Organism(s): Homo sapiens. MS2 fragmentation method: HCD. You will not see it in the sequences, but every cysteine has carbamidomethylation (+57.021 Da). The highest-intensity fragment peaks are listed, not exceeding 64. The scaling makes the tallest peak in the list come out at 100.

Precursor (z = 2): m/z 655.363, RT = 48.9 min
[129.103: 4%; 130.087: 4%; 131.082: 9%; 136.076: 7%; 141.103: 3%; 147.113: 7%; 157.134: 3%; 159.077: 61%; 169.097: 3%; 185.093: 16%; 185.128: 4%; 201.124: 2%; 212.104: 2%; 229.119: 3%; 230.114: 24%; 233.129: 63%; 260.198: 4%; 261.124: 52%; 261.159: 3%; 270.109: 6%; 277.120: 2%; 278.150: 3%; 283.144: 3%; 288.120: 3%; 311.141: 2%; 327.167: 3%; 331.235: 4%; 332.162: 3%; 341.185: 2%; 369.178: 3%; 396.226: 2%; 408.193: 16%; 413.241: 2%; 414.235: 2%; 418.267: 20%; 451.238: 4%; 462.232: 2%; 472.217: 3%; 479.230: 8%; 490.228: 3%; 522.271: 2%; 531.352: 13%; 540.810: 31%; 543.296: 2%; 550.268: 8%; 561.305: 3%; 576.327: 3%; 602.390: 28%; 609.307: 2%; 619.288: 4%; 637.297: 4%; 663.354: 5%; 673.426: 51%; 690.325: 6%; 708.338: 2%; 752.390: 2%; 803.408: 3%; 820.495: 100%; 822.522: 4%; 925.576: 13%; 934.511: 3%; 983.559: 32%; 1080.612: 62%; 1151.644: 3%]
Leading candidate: TGAPYFAAISALK
Conf.: 0.99
Formula: C62H96N14O17
Calculated mass: 1308.7078 Da
Explained intensity: 89%
Cleavages seen: 11 of 12
Source protein: ATP-dependent (S)-NAD(P)H-hydrate dehydratase (NAXD, Q8IW45)
Taxon: Homo sapiens
Neutral mass: 1308.711 Da
Order not fixed by the main ion series: T1-G2
Interpreted peaks: 129.10: y1-H2O; 130.09: y1-NH3; 131.08: a2; 136.08: immonium Y; 141.10: internal AP-CO; 147.11: y1; 157.13: internal AI-CO; 159.08: b2; 169.10: internal AP; 185.13: internal AI; 201.12: internal IS; 212.10: b3-H2O; 230.11: b3; 233.13: internal PY-CO; 260.20: y2; 261.12: internal PY; 283.14: internal YF-CO; 311.14: internal YF; 327.17: b4; 331.24: y3; 332.16: internal APY; 408.19: internal PYF; 418.27: y4; 472.22: b5-H2O; 479.23: internal APYF; 490.23: b5; 531.35: y5; 540.81: y10²⁺; 550.27: internal PYFAA; 576.33: y11²⁺; 602.39: y6; 609.31: a6; 619.29: b6-H2O; 637.30: b6; 663.35: internal PYFAAI; 673.43: y7; 690.33: b7-H2O; 708.34: b7; 820.50: y8; 983.56: y9; 1080.61: y10; 1151.64: y11